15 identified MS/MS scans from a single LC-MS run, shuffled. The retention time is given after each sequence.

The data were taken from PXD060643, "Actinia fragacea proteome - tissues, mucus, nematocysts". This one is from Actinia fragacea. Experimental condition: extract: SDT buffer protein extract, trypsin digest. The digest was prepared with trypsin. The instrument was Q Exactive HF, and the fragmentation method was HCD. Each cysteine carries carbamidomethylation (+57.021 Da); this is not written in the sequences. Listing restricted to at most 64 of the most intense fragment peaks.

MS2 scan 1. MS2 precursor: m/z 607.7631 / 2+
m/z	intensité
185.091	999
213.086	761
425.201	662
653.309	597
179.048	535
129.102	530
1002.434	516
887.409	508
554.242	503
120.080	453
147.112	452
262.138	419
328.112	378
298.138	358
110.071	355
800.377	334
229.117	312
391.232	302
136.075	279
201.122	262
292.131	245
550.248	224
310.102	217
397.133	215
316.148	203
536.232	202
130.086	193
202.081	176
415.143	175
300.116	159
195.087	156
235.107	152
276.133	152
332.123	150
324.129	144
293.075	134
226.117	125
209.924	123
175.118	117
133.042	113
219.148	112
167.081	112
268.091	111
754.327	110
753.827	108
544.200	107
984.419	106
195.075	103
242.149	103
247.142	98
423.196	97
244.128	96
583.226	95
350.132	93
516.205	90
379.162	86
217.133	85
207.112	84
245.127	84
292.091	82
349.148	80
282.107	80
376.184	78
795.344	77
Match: DPDSFVEYDK (0.99)
Explained peaks: a2 at 185.091; b2 at 213.086; y3 at 425.201; y5 at 653.309; y1-18 at 129.102; y8 at 1002.434; y7 at 887.409; y4 at 554.242; F immonium at 120.080; y1 at 147.112; y2 at 262.138; b3 at 328.112; y6 at 800.377; int(VE) at 229.117; Y immonium at 136.075; int(VE-28) at 201.122; y9(2+) at 550.248; b3-18 at 310.102; b4-18 at 397.133; y4-18 at 536.232; y1-17 at 130.086; b4 at 415.143; a3 at 300.116; int(SF) at 235.107; int(DSF-18) at 332.123; int(FV-28) at 219.148; b5-18 at 544.200; y8-18 at 984.419; b2-18 at 195.075; int(FV) at 247.142; y2-18 at 244.128; int(DSF) at 350.132; int(SF-28) at 207.112; int(FVE) at 376.184
Eluted at 38.5 min

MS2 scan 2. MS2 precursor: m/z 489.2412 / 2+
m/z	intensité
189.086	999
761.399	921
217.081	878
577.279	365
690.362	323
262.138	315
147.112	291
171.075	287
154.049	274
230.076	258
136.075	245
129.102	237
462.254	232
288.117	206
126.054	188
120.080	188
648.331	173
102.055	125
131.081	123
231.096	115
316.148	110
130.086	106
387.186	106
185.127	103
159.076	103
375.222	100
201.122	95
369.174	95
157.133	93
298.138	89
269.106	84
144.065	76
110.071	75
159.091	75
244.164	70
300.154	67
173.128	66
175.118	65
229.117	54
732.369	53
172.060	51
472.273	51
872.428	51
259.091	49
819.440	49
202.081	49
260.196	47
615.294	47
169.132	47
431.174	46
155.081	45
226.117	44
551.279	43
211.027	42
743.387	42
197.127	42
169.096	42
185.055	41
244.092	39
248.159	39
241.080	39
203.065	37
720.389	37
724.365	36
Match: SEALDSLDK (0.99)
Explained peaks: a2 at 189.086; y7 at 761.399; b2 at 217.081; y5 at 577.279; y6 at 690.362; y2 at 262.138; y1 at 147.112; y1-18 at 129.102; y4 at 462.254; b3 at 288.117; E immonium at 102.055; int(LDS) at 316.148; y1-17 at 130.086; int(ALDS) at 387.186; int(AL) at 185.127; y3 at 375.222; int(SL) at 201.122; int(AL-28) at 157.133; int(LDS-18) at 298.138; int(ALD) at 300.154; int(SL-28) at 173.128; int(LD) at 229.117; y8-18 at 872.428; int(DSLD) at 431.174; y7-18 at 743.387; int(DS-18) at 185.055; int(DS) at 203.065
Eluted at 23.6 min

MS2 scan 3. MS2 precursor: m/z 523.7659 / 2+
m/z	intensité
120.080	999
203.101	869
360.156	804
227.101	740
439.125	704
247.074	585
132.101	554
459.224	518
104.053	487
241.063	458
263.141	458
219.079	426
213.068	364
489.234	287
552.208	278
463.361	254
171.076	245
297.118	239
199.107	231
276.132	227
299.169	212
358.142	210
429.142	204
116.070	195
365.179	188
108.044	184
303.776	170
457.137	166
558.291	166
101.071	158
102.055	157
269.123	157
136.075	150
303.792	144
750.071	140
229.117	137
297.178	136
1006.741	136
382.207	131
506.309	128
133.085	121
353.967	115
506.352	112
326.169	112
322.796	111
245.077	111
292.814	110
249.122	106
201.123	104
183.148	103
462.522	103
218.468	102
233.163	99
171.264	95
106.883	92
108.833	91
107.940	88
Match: DMIVVPEMI (0.99)
Explained peaks: b3 at 360.156; b2 at 247.074; y1 at 132.101; b4 at 459.224; M immonium at 104.053; y2 at 263.141; a2 at 219.079; y4 at 489.234; int(PEM) at 358.142; b5 at 558.291; E immonium at 102.055; int(VPE) at 326.169
Eluted at 76.5 min

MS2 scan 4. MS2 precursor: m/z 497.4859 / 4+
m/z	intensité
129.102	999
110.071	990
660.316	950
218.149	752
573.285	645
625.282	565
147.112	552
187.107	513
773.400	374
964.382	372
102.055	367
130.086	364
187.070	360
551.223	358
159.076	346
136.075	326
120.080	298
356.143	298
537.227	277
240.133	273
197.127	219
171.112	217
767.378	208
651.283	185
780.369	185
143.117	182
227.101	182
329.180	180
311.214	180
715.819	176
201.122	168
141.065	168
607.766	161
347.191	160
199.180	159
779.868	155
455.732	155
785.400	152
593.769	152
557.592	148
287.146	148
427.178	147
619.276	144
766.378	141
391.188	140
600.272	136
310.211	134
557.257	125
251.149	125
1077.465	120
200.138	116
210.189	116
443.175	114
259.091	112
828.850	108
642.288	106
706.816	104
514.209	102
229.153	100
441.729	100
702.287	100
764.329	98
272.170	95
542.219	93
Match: LGEEKEEFDHLSPEEAK (0.99)
Explained peaks: y1-18 at 129.102; H immonium at 110.071; y6 at 660.316; y2 at 218.149; y5 at 573.285; y16(3+) at 625.282; y1 at 147.112; y7 at 773.400; E immonium at 102.055; y1-17 at 130.086; int(GE) at 187.070; int(GE-28) at 159.076; F immonium at 120.080; int(PEE) at 356.143; b2 at 171.112; y13(2+) iso1 at 780.369; a2 at 143.117; int(PE) at 227.101; y3-18 at 329.180; y12(2+) at 715.819; y2-17 at 201.122; b10(2+) at 607.766; y3 at 347.191; y13(2+) at 779.868; y8(2+) at 455.732; y5(2+) at 287.146; int(PEEA) at 427.178; int(HL) at 251.149; b9 at 1077.465; y2-18 at 200.138; int(SPEE) at 443.175; int(EE) at 259.091; y12-18(2+) at 706.816
Eluted at 30.1 min

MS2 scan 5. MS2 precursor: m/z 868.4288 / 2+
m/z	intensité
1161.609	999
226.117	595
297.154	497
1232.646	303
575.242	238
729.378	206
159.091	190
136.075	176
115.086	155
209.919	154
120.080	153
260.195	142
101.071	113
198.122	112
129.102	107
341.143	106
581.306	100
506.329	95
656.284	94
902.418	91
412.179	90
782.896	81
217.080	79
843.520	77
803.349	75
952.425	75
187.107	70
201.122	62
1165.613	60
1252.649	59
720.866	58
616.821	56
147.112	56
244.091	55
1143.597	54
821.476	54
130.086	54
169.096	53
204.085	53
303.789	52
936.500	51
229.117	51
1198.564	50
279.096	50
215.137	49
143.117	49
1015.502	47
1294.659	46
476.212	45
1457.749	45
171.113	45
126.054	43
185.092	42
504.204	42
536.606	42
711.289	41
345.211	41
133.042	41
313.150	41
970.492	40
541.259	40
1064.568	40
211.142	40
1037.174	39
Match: YDPQAPQDSLDFVIK (0.99)
Explained peaks: y10 at 1161.609; int(PQ) at 226.117; int(PQA) at 297.154; y11 at 1232.646; b5 at 575.242; y13(2+) at 729.378; Y immonium at 136.075; F immonium at 120.080; y2 at 260.195; Q immonium at 101.071; int(PQ-28) at 198.122; y1-18 at 129.102; int(DPQ) at 341.143; y10(2+) at 581.306; y4 at 506.329; int(PQDSLD) at 656.284; int(DPQA) at 412.179; int(SL) at 201.122; y13-17(2+) at 720.866; y11(2+) at 616.821; y1 at 147.112; int(QD) at 244.091; y10-18 at 1143.597; y7 at 821.476; y1-17 at 130.086; int(AP) at 169.096; y8 at 936.500; int(LD) at 229.117; b2 at 279.096; a4 at 476.212; y13 at 1457.749; b4 at 504.204; int(PQDSL) at 541.259; y9 at 1064.568
Eluted at 61.0 min

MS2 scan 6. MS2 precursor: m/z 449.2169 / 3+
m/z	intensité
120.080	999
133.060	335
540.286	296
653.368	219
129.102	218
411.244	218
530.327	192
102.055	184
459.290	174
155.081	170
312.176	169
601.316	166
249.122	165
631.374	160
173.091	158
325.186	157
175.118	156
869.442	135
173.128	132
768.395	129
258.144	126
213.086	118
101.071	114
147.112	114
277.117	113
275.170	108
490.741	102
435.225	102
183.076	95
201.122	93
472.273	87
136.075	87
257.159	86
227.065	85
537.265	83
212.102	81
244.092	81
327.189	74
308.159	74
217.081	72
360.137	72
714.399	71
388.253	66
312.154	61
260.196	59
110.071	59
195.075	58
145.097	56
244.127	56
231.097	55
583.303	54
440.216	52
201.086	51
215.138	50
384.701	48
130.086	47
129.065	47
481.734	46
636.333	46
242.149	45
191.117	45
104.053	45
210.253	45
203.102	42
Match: EAFETDLEVHR (0.99)
Explained peaks: F immonium at 120.080; y4 at 540.286; y5 at 653.368; y3 at 411.244; a1 at 102.055; y2 at 312.176; int(FE-28) at 249.122; a2 at 173.091; y1 at 175.118; y7 at 869.442; y6 at 768.395; int(ET-18) at 213.086; int(FE) at 277.117; y8-18(2+) at 490.741; y7(2+) at 435.225; b2-18 at 183.076; y5(2+) at 327.189; int(TD) at 217.081; H immonium at 110.071; int(ET) at 231.097; b2 at 201.086; y6(2+) at 384.701; int(ET-28) at 203.102
Eluted at 32.6 min

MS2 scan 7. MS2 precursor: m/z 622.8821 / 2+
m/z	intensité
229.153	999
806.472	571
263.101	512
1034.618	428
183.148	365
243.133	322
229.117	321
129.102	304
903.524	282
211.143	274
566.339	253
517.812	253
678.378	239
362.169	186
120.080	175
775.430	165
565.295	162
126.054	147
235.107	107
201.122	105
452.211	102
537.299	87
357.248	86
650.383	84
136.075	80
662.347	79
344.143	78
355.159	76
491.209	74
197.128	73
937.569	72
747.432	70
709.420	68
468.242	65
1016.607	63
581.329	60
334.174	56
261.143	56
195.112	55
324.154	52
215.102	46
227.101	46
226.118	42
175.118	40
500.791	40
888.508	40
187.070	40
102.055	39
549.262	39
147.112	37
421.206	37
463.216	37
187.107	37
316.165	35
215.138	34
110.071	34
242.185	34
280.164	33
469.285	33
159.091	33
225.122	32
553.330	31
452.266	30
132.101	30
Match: IPPPEQLLKPL (0.99)
Explained peaks: y2 at 229.153; y9 at 1034.618; a2 at 183.148; b2 at 211.143; y10(2+) at 566.339; y9(2+) at 517.812; int(PPEQLL) at 678.378; b7 at 775.430; int(PPEQL) at 565.295; int(PPEQ) at 452.211; y3 at 357.248; b6 at 662.347; int(PEQ) at 355.159; y8 at 937.569; a7 at 747.432; int(PEQLLK) at 709.420; int(PEQL) at 468.242; b9 at 1016.607; int(PEQLL) at 581.329; int(PPE) at 324.154; b8 at 888.508; E immonium at 102.055; int(PPPEQ) at 549.262; int(PPPE) at 421.206; y8(2+) at 469.285; y1 at 132.101
Eluted at 58.0 min

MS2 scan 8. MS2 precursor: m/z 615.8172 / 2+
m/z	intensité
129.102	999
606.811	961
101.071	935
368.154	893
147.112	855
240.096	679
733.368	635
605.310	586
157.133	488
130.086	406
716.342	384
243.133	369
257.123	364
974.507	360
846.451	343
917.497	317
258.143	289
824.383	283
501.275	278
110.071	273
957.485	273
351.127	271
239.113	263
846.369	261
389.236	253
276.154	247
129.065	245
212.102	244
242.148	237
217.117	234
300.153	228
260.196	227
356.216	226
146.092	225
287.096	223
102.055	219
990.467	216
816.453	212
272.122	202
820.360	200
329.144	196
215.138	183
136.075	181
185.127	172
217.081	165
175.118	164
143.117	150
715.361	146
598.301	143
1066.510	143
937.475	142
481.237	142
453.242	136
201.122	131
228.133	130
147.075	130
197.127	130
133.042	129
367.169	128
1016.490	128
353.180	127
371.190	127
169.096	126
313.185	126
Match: QQQIQSELEK (0.99)
Explained peaks: y1-18 at 129.102; precursor-18(2+) at 606.811; a1 at 101.071; b3-17 at 368.154; y1 at 147.112; b2-17 at 240.096; y6 at 733.368; y5 at 605.310; y1-17 at 130.086; y6-17 at 716.342; int(EL) at 243.133; b2 at 257.123; y8 at 974.507; y7 at 846.451; y2-18 at 258.143; b7-18 at 824.383; y8-17 at 957.485; b2-18 at 239.113; y3 at 389.236; y2 at 276.154; int(QI) at 242.148; E immonium at 102.055; int(EL-28) at 215.138; int(SE) at 217.081; y6-18 at 715.361; b9-18 at 1066.510; b8-18 at 937.475; b4-17 at 481.237; b3-18 at 367.169
Eluted at 20.2 min

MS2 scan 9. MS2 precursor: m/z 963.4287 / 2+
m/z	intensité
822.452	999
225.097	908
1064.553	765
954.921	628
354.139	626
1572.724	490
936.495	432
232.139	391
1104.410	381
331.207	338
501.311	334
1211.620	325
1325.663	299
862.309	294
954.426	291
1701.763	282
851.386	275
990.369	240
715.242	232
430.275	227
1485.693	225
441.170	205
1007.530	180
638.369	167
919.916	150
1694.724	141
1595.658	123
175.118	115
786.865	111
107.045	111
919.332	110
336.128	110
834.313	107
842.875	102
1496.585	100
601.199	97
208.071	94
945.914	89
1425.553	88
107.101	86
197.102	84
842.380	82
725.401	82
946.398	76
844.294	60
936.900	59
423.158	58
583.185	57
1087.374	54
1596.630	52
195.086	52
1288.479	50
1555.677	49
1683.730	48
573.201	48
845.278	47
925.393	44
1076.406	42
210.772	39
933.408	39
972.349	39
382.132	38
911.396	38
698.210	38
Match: SHESCNFGANPSHAVVGR (0.99)
Explained peaks: y8 at 822.452; b2 at 225.097; y11 at 1064.553; precursor-17(2+) at 954.921; b3 at 354.139; y15 at 1572.724; y9 at 936.495; y2 at 232.139; b10 at 1104.410; y3 at 331.207; y5 at 501.311; y12 at 1211.620; y13 at 1325.663; b7 at 862.309; precursor-18(2+) at 954.426; y16 at 1701.763; y16(2+) at 851.386; b9 at 990.369; b6 at 715.242; y4 at 430.275; y14 at 1485.693; b4 at 441.170; y10 at 1007.530; y6 at 638.369; y17(2+) at 919.916; b16 at 1694.724; b15 at 1595.658; y1 at 175.118; y15(2+) at 786.865; b8 at 919.332; b3-18 at 336.128; a7 at 834.313; y16-17(2+) at 842.875; b14 at 1496.585; b5 at 601.199; b13 at 1425.553; a2 at 197.102; y16-18(2+) at 842.380; y7 at 725.401; b7-18 at 844.294; b4-18 at 423.158; b5-18 at 583.185; b10-17 at 1087.374; a5 at 573.201; b7-17 at 845.278; b9-18 at 972.349; y17-17(2+) at 911.396; b6-17 at 698.210
Eluted at 18.1 min

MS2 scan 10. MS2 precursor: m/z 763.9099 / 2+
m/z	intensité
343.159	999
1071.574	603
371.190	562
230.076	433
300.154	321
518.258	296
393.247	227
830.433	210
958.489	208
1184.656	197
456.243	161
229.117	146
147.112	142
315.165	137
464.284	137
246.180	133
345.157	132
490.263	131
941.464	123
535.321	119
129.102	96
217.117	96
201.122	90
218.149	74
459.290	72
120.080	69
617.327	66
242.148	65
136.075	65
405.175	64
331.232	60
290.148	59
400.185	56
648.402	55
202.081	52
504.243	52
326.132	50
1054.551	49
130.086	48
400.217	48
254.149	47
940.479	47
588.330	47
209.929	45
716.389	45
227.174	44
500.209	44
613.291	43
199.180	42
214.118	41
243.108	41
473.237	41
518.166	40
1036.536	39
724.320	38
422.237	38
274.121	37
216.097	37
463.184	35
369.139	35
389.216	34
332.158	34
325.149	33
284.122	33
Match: NDLILQNQEQLAK (0.99)
Explained peaks: b3 at 343.159; y9 at 1071.574; int(EQL) at 371.190; b2 at 230.076; y7 at 830.433; y8 at 958.489; y10 at 1184.656; b4 at 456.243; int(DL) at 229.117; y1 at 147.112; a3 at 315.165; y8-17 at 941.464; y1-18 at 129.102; y2-17 at 201.122; y2 at 218.149; y4 at 459.290; int(LQ) at 242.148; y3 at 331.232; a2 at 202.081; b3-17 at 326.132; y9-17 at 1054.551; y1-17 at 130.086; y8-18 at 940.479; y5 at 588.330; y6 at 716.389; int(LI) at 227.174; int(QNQE) at 500.209; int(LI-28) at 199.180; int(QN) at 243.108; b3-18 at 325.149
Eluted at 39.4 min

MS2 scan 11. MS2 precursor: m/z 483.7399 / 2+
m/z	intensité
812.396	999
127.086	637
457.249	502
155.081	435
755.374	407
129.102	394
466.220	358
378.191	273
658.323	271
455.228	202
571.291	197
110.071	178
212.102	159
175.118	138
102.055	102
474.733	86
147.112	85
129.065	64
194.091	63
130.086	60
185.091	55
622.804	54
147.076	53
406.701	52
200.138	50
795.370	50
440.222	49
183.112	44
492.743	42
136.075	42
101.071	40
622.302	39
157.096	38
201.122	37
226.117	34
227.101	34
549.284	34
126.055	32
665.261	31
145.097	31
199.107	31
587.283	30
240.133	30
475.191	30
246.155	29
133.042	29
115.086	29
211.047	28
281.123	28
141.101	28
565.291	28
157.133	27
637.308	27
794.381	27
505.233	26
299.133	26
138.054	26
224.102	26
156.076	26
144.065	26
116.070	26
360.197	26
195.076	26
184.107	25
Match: GPGPSNPNAR (0.99)
Explained peaks: y8 at 812.396; a2 at 127.086; y4 at 457.249; b2 at 155.081; y7 at 755.374; y7(2+) at 378.191; y6 at 658.323; y9(2+) at 455.228; y5 at 571.291; b3 at 212.102; y1 at 175.118; precursor-18(2+) at 474.733; b3-18 at 194.091; int(PS) at 185.091; y8(2+) at 406.701; y8-17 at 795.370; y4-17 at 440.222; int(PS-28) at 157.096; y2 at 246.155; int(PSN-18) at 281.123; y8-18 at 794.381; int(PSN) at 299.133; y3 at 360.197; a3 at 184.107
Eluted at 8.3 min

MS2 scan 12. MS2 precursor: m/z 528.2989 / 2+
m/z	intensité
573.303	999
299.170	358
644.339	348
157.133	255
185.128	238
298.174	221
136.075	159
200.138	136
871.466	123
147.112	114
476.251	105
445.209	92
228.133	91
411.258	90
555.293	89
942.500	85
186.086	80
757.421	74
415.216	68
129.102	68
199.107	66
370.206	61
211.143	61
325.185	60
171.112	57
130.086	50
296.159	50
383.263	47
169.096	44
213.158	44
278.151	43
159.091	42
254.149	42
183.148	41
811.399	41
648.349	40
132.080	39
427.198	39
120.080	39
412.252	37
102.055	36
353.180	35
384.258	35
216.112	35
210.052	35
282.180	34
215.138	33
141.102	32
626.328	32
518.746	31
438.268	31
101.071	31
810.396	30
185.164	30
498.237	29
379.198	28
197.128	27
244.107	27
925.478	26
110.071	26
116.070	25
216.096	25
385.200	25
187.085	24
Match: IANLAPPTMK (0.99)
Explained peaks: y5 at 573.303; b3 at 299.170; y6 at 644.339; a2 at 157.133; b2 at 185.128; int(NL-28) at 200.138; y8 at 871.466; y1 at 147.112; y4 at 476.251; int(NL) at 228.133; y5-18 at 555.293; y9 at 942.500; int(AN) at 186.086; y7 at 757.421; y1-18 at 129.102; int(PT) at 199.107; y7-18(2+) at 370.206; int(PT-28) at 171.112; y1-17 at 130.086; int(PPT) at 296.159; int(AP) at 169.096; y2 at 278.151; int(PPTM) at 427.198; b4 at 412.252; a4 at 384.258; int(LAP) at 282.180; int(AP-28) at 141.102; y6-18 at 626.328; y3 at 379.198; y9-17 at 925.478
Eluted at 34.4 min

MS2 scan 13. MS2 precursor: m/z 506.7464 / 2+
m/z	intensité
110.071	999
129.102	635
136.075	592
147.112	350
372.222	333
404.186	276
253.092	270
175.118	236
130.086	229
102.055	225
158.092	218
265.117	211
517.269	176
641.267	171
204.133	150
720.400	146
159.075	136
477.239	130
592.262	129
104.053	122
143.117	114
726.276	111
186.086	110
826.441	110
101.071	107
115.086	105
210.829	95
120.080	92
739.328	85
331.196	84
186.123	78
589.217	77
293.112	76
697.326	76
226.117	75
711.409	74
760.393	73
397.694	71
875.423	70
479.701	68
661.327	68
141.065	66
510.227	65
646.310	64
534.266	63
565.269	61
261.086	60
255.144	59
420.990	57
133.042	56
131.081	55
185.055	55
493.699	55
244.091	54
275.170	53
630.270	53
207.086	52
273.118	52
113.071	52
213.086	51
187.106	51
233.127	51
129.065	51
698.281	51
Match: HDVTGMPAGK (0.99)
Explained peaks: H immonium at 110.071; y1-18 at 129.102; y1 at 147.112; y4 at 372.222; b2 at 253.092; y1-17 at 130.086; b6 at 641.267; y2 at 204.133; M immonium at 104.053; y2-18 at 186.123; int(PAG) at 226.117; y8 at 760.393; y9 at 875.423; y7 at 661.327; b5 at 510.227; y3 at 275.170; y2-17 at 187.106
Eluted at 10.6 min

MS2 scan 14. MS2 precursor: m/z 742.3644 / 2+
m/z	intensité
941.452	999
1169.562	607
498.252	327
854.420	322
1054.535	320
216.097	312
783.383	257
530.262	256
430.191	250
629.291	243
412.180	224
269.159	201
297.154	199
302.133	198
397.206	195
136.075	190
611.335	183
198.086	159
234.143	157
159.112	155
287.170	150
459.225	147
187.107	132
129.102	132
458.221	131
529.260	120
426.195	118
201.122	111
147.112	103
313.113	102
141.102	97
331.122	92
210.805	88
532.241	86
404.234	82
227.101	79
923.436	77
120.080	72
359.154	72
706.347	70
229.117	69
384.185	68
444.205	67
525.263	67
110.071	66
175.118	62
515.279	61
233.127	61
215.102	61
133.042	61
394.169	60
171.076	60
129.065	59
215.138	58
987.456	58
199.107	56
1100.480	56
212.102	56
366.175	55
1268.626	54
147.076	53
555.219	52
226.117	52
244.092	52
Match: AGSVDISAGDITYSK (0.99)
Explained peaks: y9 at 941.452; y11 at 1169.562; y4 at 498.252; y8 at 854.420; y10 at 1054.535; b3 at 216.097; y7 at 783.383; b5 at 430.191; b5-18 at 412.180; b4-18 at 297.154; int(SVD) at 302.133; y3 at 397.206; Y immonium at 136.075; y5 at 611.335; b3-18 at 198.086; y2 at 234.143; int(SV-28) at 159.112; int(SV) at 187.107; y1-18 at 129.102; int(IS) at 201.122; y1 at 147.112; int(SAGD) at 331.122; y9-18 at 923.436; int(GSVD) at 359.154; int(DI) at 229.117; b6-18 at 525.263; int(VD) at 215.102; b2 at 129.065; int(IT) at 215.138; y12 at 1268.626; int(AGD) at 244.092
Eluted at 39.5 min

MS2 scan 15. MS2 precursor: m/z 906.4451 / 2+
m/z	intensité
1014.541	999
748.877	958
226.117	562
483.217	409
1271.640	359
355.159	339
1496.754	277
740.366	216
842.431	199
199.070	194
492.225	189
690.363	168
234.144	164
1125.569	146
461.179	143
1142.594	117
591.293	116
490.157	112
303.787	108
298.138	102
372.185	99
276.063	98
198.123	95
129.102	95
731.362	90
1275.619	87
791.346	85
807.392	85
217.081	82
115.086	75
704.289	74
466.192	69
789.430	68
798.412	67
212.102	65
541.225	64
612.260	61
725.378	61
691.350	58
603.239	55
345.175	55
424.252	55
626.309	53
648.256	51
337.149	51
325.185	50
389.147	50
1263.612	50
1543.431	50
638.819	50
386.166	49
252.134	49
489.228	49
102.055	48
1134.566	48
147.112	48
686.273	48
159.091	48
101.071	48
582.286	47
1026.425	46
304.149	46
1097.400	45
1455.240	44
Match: ESVPQEQPQVVVEESK (0.90)
Explained peaks: y9 at 1014.541; y13(2+) at 748.877; int(PQ) at 226.117; int(PQEQ) at 483.217; y11 at 1271.640; int(PQE) at 355.159; y13 at 1496.754; y13-17(2+) at 740.366; b2-18 at 199.070; y4 at 492.225; y6 at 690.363; y2 at 234.144; y10-17 at 1125.569; y10 at 1142.594; y5 at 591.293; b3-18 at 298.138; int(PQ-28) at 198.123; y1-18 at 129.102; b2 at 217.081; y7 at 789.430; y14(2+) at 798.412; y12-18(2+) at 691.350; y3-18 at 345.175; int(PQVV) at 424.252; int(PQE-18) at 337.149; int(VPQ) at 325.185; int(QEQ) at 386.166; a1 at 102.055; y1 at 147.112; Q immonium at 101.071
Eluted at 33.7 min